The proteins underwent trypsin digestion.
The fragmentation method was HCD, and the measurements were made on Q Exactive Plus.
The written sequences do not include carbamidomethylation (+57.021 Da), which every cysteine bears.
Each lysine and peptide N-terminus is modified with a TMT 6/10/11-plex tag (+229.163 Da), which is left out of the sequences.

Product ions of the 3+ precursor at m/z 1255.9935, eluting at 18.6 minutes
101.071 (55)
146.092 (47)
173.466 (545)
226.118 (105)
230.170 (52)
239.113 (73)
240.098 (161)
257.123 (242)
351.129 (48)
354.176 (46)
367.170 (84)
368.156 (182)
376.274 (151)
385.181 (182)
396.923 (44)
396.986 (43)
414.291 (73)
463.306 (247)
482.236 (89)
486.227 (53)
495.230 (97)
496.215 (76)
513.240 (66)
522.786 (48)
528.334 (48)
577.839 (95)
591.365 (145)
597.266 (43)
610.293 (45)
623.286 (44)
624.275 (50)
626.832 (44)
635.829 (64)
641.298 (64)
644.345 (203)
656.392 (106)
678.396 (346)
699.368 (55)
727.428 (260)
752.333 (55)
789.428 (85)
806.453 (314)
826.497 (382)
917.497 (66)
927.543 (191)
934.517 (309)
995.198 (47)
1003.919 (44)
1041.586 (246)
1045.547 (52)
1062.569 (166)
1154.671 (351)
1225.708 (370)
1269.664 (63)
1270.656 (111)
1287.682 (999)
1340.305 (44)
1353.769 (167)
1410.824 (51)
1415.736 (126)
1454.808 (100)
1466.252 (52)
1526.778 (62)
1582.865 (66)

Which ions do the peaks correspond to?
101.071: imm Q, 226.118: internal QP, 230.170: cleaved tag, 257.123: internal QQ, 354.176: internal QQP, 376.274: y1+, 385.181: internal QQQ, 414.291: b2+, 463.306: y2+, 482.236: internal QQQP, 486.227: internal QTQQ, 513.240: internal QQQQ, 522.786: y7-H2O++, 528.334: b3+, 591.365: y3+, 610.293: internal PQQQQ, 635.829: y9-NH3++, 644.345: y9++, 656.392: b4+, 678.396: y4+, 699.368: y10-H2O++, 727.428: b5+, 789.428: y5-NH3+, 806.453: y5+, 826.497: b6+, 927.543: b7+, 934.517: y6+, 1041.586: b8+, 1045.547: y7-NH3+, 1062.569: y7+, 1154.671: b9+, 1225.708: b10+, 1269.664: y9-H2O+, 1270.656: y9-NH3+, 1287.682: y9+, 1353.769: b11+, 1415.736: y10+, 1454.808: b12+, 1526.778: y11-NH3+, 1582.865: b13+

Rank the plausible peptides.
LANQAVTNLAQTQQQQQQQQPQQQQSQSK (0.99)

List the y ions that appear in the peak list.
y1, y2, y3, y4, y5, y6, y7, y9 and y10.

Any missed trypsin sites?
None.

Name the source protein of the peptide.
Uncharacterized protein (CTHT_0035080, G0S6P1, Chaetomium thermophilum), residues 7 to 35.